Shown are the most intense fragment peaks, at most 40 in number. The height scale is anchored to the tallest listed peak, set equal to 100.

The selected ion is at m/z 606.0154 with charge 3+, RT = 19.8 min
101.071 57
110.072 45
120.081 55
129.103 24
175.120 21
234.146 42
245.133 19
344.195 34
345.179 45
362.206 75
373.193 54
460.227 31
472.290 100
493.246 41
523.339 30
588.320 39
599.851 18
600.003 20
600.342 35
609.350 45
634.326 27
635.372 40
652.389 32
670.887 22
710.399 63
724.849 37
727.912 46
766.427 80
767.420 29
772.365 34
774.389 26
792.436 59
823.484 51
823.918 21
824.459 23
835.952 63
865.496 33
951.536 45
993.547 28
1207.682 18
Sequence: RLPGVENVQLTHPSIR
Confidence in the match: firm, 99%
Elemental formula: C79H134N26O23 | Error: +7.1 ppm | Cleavages seen: 8 of 15 | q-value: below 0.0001 | Organism: Acididesulfobacillus acetoxydans | Order not fixed by the main ion series: R1-V5, E6-N7, P13-I15
Assigned peaks: y1 (175.120), y4 (472.290), y5 (609.350), y6 (710.399), y7 (823.484), y8 (951.536), b5 (523.339), b7 (766.427), b8 (865.496), b9 (993.547), b11 (1207.682), prec-17(3+) (600.342), Imm-Q (101.071), Imm-H (110.072)

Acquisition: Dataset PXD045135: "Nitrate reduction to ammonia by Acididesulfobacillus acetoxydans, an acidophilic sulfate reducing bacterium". The sample derives from Acididesulfobacillus acetoxydans. Sample conditions: strain: DSM 29876; material: cells; medium: anoxic basal medium with glycerol and yeast extract; time: mid-exponential phase; treatment: nitrate as electron acceptor (20 mM nitrate). The digesting enzyme was trypsin. The fragmentation method was HCD, and the measurements were made on Orbitrap Exploris 480.